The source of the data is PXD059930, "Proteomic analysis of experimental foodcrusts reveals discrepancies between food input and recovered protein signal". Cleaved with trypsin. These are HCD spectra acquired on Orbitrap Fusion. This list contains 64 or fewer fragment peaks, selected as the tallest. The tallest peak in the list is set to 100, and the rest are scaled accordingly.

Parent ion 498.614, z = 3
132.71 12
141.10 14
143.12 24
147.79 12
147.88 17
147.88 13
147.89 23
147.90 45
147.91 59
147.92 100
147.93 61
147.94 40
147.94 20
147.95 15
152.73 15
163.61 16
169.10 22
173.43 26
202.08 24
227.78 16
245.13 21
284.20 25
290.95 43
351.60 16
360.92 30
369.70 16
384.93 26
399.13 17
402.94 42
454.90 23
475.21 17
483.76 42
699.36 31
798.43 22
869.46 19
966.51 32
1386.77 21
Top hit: AVLMIPAVTAAHSGR, probable, 90%
Backbone bonds with an ion: 5 of 14
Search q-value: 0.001
Taxon: Salmo salar
Observed mass: 1492.820 Da
Order not shown by the fragments: A1-L3, M4-I5, T9-R15
Explained peaks:
699.36,y7
798.43,y8
869.46,y9
966.51,y10
483.76,y10++
284.20,b3
143.12,a2